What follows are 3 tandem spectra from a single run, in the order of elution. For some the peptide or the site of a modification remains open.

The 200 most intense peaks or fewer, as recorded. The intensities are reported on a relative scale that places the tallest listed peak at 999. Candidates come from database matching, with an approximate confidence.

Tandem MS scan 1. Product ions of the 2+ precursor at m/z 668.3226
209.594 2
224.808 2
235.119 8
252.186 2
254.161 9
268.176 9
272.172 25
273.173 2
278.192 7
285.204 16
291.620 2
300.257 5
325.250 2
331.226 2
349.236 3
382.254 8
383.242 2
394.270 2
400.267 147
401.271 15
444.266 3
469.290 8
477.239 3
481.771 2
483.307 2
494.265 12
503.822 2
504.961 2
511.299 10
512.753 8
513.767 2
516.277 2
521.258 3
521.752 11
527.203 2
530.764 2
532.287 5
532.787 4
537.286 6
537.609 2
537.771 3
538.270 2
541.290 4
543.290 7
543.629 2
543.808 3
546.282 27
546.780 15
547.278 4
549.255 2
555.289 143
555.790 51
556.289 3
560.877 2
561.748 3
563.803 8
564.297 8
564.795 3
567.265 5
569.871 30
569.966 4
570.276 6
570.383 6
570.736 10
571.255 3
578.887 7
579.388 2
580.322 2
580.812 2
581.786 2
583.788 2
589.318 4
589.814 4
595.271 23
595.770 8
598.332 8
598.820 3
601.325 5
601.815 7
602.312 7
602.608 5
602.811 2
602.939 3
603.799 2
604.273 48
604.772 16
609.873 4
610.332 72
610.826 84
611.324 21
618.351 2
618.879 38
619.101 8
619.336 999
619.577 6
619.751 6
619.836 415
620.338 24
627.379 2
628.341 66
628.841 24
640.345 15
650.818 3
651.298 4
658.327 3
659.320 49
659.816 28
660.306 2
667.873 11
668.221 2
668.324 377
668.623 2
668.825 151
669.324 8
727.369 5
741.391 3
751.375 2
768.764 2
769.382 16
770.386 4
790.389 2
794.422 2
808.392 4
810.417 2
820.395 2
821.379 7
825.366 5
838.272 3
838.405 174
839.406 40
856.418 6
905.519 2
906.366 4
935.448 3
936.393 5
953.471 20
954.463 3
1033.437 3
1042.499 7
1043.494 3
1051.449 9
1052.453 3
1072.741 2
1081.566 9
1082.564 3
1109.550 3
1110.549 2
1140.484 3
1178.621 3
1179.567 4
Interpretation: RKPEEES(+79.97)PRK
Match confidence: 99%
Other possibilities: -
Bonds covered: 8 of 9 | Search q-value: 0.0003
Ion assignments: 254.161 -> int(PR) | 268.176 -> b2-NH3 | 285.204 -> b2 | 382.254 -> b3 | 383.242 -> y3-NH3 | 400.267 -> y3 | 401.271 -> y3 13C | 469.290 -> y4-H3PO4 | 477.239 -> y8-H3PO4++ | 483.307 -> a4 | 511.299 -> b4 | 541.290 -> y9-H3PO4++ | 546.282 -> b9-H3PO4++ | 546.780 -> b9-H3PO4++ 13C | 547.278 -> b9-H3PO4++ 13C2 | 549.255 -> y4-H2O | 567.265 -> y4 | 595.271 -> b9++ | 595.770 -> b9++ 13C | 598.332 -> y5-H3PO4 | 619.336 -> precursor-H3PO4++ | 619.836 -> precursor-H3PO4++ 13C | 620.338 -> precursor-H3PO4++ 13C2 | 640.345 -> b5 | 659.320 -> precursor-H2O++ | 659.816 -> precursor-H2O++ 13C | 668.324 -> precursor++ | 668.825 -> precursor++ 13C | 669.324 -> precursor++ 13C2 | 727.369 -> y6-H3PO4 | 741.391 -> a6 | 751.375 -> b6-H2O | 769.382 -> b6 | 770.386 -> b6 13C | 838.405 -> b7-H3PO4 | 839.406 -> b7-H3PO4 13C | 856.418 -> y7-H3PO4 | 953.471 -> y8-H3PO4 | 1033.437 -> b8 | 1051.449 -> y8 | 1052.453 -> y8 13C | 1081.566 -> y9-H3PO4 | 1082.564 -> y9-H3PO4 13C

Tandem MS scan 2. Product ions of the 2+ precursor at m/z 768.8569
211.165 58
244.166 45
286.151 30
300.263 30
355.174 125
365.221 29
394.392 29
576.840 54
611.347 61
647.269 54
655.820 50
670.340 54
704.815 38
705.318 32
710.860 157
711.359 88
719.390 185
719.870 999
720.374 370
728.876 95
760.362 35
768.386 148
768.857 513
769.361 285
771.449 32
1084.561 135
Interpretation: RES(+79.97)PSEERLEPK
Match confidence: 90%
Other possibilities: -
Bonds covered: 3 of 11 | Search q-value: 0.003
Ion assignments: 244.166 -> y2 | 286.151 -> b2 | 355.174 -> b3-H3PO4 | 647.269 -> b10++ | 719.870 -> precursor-H3PO4++ | 720.374 -> precursor-H3PO4++ 13C | 768.857 -> precursor++ | 769.361 -> precursor++ 13C | 1084.561 -> y9

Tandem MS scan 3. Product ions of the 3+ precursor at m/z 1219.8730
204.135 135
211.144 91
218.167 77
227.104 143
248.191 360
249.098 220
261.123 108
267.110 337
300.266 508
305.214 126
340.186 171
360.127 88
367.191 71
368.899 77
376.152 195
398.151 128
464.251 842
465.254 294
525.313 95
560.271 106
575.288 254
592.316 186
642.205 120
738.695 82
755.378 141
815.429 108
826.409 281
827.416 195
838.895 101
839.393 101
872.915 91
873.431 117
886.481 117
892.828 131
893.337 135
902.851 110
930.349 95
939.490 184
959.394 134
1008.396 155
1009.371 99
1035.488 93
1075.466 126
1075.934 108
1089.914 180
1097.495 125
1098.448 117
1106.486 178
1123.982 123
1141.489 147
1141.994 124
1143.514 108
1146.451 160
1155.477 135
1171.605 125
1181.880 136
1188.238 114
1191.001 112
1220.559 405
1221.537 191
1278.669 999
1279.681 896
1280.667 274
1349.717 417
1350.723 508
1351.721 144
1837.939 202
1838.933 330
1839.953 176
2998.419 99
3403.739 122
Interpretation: EHMM(+15.99)DGVTTRTFC(+57.02)GT(+79.97)PDYIAPEIIAYQPYGK
Match confidence: 45%
Other possibilities: EHMM(+15.99)DGVT(+79.97)TRTFC(+57.02)GTPDYIAPEIIAYQPYGK - 15%; EHMM(+15.99)DGVTTRT(+79.97)FC(+57.02)GTPDYIAPEIIAYQPYGK - 15%; EHMM(+15.99)DGVTT(+79.97)RTFC(+57.02)GTPDYIAPEIIAYQPYGK - 15%
Localization is not certain.
Ion assignments under the best match: 204.135 -> y2 | 227.104 -> int(PE) | 249.098 -> b2-H2O | 261.123 -> int(PY) | 267.110 -> b2 | 340.186 -> int(PEI) | 367.191 -> y3 | 376.152 -> int(PDY) | 398.151 -> b3 | 464.251 -> y4 | 465.254 -> y4 13C | 560.271 -> int(PDYIA) | 575.288 -> y5-NH3 | 592.316 -> y5 | 642.205 -> b5-H2O | 755.378 -> y6 | 826.409 -> y7 | 827.416 -> y7 13C | 939.490 -> y8 | 1089.914 -> b18-NH3++ | 1141.489 -> b20-H3PO4++ | 1141.994 -> b20-H3PO4++ 13C | 1146.451 -> b19-NH3++ | 1278.669 -> y11 | 1279.681 -> y11 13C | 1349.717 -> y12 | 1350.723 -> y12 13C | 1351.721 -> y12 13C2 | 1837.939 -> y16 | 1838.933 -> y16 13C | 2998.419 -> y26

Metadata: Sample origin: Homo sapiens. The study asks why CD22BBz CAR T-cells respond poorly to antigen-low leukemia, using SILAC phosphoproteomics. CD22BBz CAR Jurkat cells were co-incubated for 15 minutes with NALM6 cells expressing wild-type or low CD22. Heavy and light CAR-Jurkat cells were mixed per replicate, with label-flip in two of four replicates. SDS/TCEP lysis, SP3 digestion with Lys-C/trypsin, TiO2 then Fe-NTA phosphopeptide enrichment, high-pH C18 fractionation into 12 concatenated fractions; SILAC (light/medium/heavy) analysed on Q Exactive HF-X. The sample: strain: Jurkat (CD22BBz CAR clone) co-incubated with NALM6; material: cells; time: 15 min co-incubation; extract: phosphopeptides (TiO2 and Fe-NTA enrichment); fraction: high pH fraction 5. The protease here was trypsin. Setup: Q Exactive HF-X, HCD.